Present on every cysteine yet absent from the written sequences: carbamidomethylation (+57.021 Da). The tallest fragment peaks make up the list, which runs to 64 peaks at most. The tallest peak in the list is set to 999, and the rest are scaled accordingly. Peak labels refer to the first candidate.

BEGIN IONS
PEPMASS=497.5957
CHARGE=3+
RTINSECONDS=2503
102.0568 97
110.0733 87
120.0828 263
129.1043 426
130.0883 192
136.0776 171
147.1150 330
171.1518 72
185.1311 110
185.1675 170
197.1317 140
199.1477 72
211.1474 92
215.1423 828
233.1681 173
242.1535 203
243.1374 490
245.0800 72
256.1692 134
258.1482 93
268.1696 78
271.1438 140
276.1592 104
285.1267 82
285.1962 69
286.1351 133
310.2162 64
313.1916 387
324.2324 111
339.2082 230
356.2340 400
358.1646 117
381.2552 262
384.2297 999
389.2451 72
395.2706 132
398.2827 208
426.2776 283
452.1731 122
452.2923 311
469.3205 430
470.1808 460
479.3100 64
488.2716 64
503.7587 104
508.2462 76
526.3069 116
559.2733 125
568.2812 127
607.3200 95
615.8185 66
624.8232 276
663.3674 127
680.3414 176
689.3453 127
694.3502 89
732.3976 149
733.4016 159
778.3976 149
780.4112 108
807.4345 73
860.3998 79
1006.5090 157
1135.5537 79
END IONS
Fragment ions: 102.0568 = Imm-E | 110.0733 = Imm-H | 129.1043 = y1-H2O | 130.0883 = y1-NH3 | 147.1150 = y1 | 215.1423 = a2 | 243.1374 = b2 | 258.1482 = y2-H2O | 276.1592 = y2 | 358.1646 = internal LED | 389.2451 = y3 | 503.7587 = y8++ | 526.3069 = y4 | 559.2733 = y9-H2O++ | 568.2812 = y9++ | 615.8185 = y10-H2O++ | 624.8232 = y10++ | 663.3674 = y5 | 680.3414 = y11-H2O++ | 689.3453 = y11++ | 778.3976 = y6 | 1006.5090 = y8 | 1135.5537 = y9
Peptide call: IELEDIDHHLEK
Posterior probability: 99%
Modified residues: none
Molecular formula: C65H103N17O23
Precursor mass error: +16.1 ppm
Share of listed intensity explained: 37%
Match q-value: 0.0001
Protein match: D-alanine--D-alanyl carrier protein ligase (dltA, A0A1D2LZF9)
Residues: 410-421
Protein's organism: Brochothrix thermosphacta
Measured neutral mass: 1489.765 Da
Order not shown by the fragments: D5-I6

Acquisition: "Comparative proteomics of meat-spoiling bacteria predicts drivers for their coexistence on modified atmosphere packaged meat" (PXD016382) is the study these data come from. Experimental condition: material: bacterial cells; medium: meat simulation medium; time: exponential growth phase. Proteins were proteolysed with trypsin. Acquisition: HCD on Q Exactive HF-X.